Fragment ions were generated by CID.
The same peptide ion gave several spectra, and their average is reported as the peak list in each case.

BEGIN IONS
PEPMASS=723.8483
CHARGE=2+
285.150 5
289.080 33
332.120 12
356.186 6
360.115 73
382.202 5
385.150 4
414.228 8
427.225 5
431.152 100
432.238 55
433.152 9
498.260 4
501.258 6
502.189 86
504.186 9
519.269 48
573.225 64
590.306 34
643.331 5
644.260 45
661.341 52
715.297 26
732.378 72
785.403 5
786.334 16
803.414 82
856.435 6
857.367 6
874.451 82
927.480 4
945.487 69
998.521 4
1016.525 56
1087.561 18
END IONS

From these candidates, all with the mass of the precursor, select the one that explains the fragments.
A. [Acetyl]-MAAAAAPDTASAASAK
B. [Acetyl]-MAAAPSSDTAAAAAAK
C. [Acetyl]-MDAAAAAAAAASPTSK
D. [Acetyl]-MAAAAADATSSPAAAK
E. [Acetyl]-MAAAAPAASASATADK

Option C. Matched b and y ions: 0 for A, 0 for B, 19 for C, 4 for D and 0 for E.

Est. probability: 99%
Matched peaks: y4 = 432.238; y5 = 519.269; y6 = 590.306; y7 = 661.341; y8 = 732.378; y9 = 803.414; y10 = 874.451; y11 = 945.487; y12 = 1016.525; y13 = 1087.561; b2 = 289.080; b3 = 360.115; b4 = 431.152; b5 = 502.189; b6 = 573.225; b7 = 644.260; b8 = 715.297; b9 = 786.334; b10 = 857.367; y4-H2O = 414.228; y5-H2O = 501.258; y7-H2O = 643.331; y9-H2O = 785.403; y10-H2O = 856.435; y11-H2O = 927.480; a3 = 332.120; int AAAA = 285.150